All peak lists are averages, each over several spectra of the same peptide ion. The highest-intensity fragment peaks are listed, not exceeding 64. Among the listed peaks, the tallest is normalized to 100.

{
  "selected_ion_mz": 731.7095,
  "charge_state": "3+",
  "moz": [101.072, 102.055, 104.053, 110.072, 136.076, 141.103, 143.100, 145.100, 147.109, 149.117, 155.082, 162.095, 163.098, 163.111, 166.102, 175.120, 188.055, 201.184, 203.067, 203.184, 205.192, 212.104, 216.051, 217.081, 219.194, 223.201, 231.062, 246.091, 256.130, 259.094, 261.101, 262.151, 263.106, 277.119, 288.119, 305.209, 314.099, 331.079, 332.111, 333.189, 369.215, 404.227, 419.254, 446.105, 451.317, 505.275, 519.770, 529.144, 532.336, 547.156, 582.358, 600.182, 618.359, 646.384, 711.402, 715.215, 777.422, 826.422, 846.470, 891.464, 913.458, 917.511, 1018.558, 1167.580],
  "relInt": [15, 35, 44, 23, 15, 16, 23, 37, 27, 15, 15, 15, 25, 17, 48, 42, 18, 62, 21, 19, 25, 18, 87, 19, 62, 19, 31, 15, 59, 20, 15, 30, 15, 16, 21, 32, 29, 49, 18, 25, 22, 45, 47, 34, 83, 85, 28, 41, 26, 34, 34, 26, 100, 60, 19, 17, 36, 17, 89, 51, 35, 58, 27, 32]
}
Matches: {"[+304.2054]-NLNMNFELSDEMK[+304.2054]": "99%"}
Formula: C80[13C]14H153N23[15N]2O30S2
Calculated monoisotopic mass: 2192.1067 Da
Share of listed intensity explained: 27%
Cleavages seen: 11 of 12
From protein: Glutamate/aspartate import solute-binding protein (gltI, P37902)
Residues: 278-290
Species: Escherichia coli
Matched peaks: 451.317 (y1), 646.384 (b3), 891.464 (b5), 419.254 (b1), 104.053 (immonium M), 777.422 (b4), 913.458 (y5), 102.055 (immonium E), 582.358 (y2), 1167.580 (b7), 305.209 (tag ion), 314.099 (int. SDE-H2O), 532.336 (b2), 711.402 (y3), 332.111 (int. SDE), 826.422 (y4)

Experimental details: The sample comes from Escherichia coli. Fragmentation mode: HCD.